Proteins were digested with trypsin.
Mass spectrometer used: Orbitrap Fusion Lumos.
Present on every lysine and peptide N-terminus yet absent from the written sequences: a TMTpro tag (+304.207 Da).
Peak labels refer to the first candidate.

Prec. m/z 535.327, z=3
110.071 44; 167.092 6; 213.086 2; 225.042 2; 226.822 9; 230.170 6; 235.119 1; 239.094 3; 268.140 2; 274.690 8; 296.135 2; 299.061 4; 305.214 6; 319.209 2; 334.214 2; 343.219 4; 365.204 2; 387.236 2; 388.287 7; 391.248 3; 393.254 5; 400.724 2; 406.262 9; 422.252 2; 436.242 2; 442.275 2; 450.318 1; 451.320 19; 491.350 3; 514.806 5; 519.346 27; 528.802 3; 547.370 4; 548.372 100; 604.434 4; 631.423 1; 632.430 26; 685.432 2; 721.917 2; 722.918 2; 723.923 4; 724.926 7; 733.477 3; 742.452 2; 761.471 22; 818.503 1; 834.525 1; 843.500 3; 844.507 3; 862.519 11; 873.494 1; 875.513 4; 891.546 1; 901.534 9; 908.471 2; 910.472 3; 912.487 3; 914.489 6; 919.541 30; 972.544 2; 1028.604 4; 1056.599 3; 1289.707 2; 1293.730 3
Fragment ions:
ion	m/z
y1 +K	451.320
y2 +P	548.372
y2^2+	274.690
y3 +H	685.432
y3^2+	343.219
y4 +G	742.452
y5 +T	843.500
y5^2+	422.252
y6 +E	972.544
b1 +T	406.262
b2 +L	519.346
b3 +I	632.430
b4 +E	761.471
b5 +T	862.519
b6 +G	919.541
b7 +H	1056.599
b7^2+	528.802
b5-18	844.507
b6-18	901.534
a2	491.350
a3	604.434
a4	733.477
a5	834.525
a6	891.546
a7	1028.604
int. HP	235.119
int. TGH	296.135
H immonium	110.071
cleaved tag	305.214
First choice: TLIETGHPK
Confidence: high
Molecular formula: C60[13C]14H124N14[15N]4O20
Theoretical neutral mass: 1602.9590 Da
Matched intensity: 75%
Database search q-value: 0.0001
Neutral mass: 1602.959 Da